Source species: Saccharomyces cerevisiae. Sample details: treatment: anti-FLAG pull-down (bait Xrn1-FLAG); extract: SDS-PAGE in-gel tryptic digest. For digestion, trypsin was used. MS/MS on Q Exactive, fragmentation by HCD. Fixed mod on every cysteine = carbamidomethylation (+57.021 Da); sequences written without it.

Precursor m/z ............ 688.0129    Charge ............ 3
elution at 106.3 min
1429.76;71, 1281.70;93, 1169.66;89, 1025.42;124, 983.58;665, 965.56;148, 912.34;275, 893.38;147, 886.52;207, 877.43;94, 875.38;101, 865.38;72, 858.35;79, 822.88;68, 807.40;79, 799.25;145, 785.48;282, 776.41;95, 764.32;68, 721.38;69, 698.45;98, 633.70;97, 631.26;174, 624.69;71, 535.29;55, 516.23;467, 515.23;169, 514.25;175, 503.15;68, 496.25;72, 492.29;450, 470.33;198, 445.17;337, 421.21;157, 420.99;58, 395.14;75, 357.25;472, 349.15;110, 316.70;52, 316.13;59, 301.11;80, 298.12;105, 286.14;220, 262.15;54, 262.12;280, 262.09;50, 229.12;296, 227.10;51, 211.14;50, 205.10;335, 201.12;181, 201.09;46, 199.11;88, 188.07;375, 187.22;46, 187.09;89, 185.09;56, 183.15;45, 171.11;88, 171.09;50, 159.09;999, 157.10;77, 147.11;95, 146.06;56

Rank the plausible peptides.
1) VEGYPSMEWPTSLDIPLK: 0.99

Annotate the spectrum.
- y1, 147.11
- PS-28 internal, 157.10
- Imm-W, 159.09
- PT-28 internal, 171.11
- IP-28 internal, 183.15
- PS internal, 185.09
- PT internal, 199.11
- a2, 201.12
- IP internal, 211.14
- b2, 229.12
- b3, 286.14
- EW-18 internal, 298.12
- EW internal, 316.13
- y3, 357.25
- PSME internal, 445.17
- y4, 470.33
- y9^2+, 492.29
- PTSLD internal, 514.25
- PSMEW internal, 631.26
- y6, 698.45
- b7, 764.32
- y7, 785.48
- y14^2+, 807.40
- a8, 865.38
- b8-18, 875.38
- y8, 886.52
- b8, 893.38
- y9-18, 965.56
- y9, 983.58
- y10, 1169.66
- y12, 1429.76

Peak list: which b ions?
b2, b3, b7 and b8.

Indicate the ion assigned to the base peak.
The peak at m/z 159.09 comes from Imm-W, that is, the immonium ion of tryptophan.